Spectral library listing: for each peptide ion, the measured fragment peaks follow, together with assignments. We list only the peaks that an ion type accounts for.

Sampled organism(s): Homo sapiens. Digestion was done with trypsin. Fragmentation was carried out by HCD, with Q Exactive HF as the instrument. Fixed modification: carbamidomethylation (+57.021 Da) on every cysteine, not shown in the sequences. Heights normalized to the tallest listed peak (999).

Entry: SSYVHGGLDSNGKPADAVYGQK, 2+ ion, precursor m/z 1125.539
948.477 | 999 <y(9)+>
495.256 | 728 <y(4)+>
907.444 | 457 <y(18)++>
1302.609 | 453 <b(13)+>
665.362 | 452 <y(6)+>
1676.827 | 432 <y(17)+>
574.262 | 407 <b(5)+>
332.192 | 331 <y(3)+>
916.410 | 326 <b(9)+>
1117.492 | 311 <b(11)+>
1334.672 | 305 <y(13)+>
320.124 | 287 <b(3)-H2O+>
546.268 | 247 <a(5)+>
355.161 | 221 <int PADA>
631.285 | 220 <b(6)+>
338.134 | 212 <b(3)+>
1813.887 | 210 <y(18)+>
801.392 | 195 <b(8)+>
594.323 | 185 <y(5)+>
1585.736 | 184 <b(16)+>
688.303 | 182 <b(7)+>
1449.700 | 166 <y(14)+>
1133.599 | 165 <y(11)+>
Conf.: 0.90